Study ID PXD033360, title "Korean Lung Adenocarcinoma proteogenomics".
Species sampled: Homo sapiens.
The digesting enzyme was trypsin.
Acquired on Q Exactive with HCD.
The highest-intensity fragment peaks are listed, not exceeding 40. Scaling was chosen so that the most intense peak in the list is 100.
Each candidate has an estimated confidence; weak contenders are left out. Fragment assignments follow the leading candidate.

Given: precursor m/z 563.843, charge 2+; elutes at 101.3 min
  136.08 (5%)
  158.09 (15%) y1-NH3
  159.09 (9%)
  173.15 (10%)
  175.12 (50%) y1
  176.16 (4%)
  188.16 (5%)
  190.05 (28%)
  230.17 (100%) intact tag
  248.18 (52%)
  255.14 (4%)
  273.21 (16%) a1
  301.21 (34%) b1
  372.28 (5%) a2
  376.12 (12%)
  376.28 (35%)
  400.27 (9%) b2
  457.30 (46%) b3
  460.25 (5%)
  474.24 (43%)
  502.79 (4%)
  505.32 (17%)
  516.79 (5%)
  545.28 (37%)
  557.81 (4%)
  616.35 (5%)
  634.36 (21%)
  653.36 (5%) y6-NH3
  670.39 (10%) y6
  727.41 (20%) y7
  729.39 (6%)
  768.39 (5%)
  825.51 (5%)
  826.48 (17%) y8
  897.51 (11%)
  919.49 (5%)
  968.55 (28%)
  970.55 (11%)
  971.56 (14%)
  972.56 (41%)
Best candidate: (+229.16)-AVGEPGLVR
How sure: 90%
Calculated mass: 1125.6709 Da
Intensity explained: 43%
Backbone bonds with an ion: 4 of 8
Organism: Homo sapiens
Stretches of unproven order: E4-V8